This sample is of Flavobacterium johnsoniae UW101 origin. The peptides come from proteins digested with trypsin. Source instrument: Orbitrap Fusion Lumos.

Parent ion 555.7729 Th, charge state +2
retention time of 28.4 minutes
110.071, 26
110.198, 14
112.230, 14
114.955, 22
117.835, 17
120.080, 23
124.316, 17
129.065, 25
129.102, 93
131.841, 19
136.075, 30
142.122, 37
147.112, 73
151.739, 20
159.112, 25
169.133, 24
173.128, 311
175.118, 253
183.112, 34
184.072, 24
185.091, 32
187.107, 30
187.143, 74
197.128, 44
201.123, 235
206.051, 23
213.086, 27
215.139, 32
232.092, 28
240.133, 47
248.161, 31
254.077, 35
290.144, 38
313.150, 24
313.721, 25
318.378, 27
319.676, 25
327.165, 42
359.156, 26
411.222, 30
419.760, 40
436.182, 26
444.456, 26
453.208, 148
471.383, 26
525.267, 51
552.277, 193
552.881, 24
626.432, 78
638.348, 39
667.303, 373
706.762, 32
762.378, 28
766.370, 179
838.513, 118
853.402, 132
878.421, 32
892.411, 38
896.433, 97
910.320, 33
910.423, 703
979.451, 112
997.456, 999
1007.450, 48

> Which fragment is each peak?
- y(1) +R, 175.118
- y(2) +D, 290.144
- y(3) +Y, 453.208
- y(4) +V, 552.277
- y(5) +D, 667.303
- y(6) +V, 766.370
- y(7) +S, 853.402
- y(8) +G, 910.423
- y(9) +S, 997.456
- b(2) +IS, 201.123
- y(3)-17, 436.182
- y(8)-18, 892.411
- y(9)-18, 979.451
- b(2)-18, 183.112
- b(3)-18, 240.133
- b(4)-18, 327.165
- a(2), 173.128
- int SV-28, 159.112
- int SV, 187.107
- int SGS, 232.092
- int GSVD, 359.156
- Imm-Y, 136.075

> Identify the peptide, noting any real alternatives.
ISGSVDVYDR (0.99)
Probably mixed in: LTEELNYTK, 2+, precursor 555.79. Ions: y(1) 147.112, b(2) 215.139, y(2) 248.161, y(3) 411.222, y(4) 525.267, y(5) 638.348, y(7) 896.433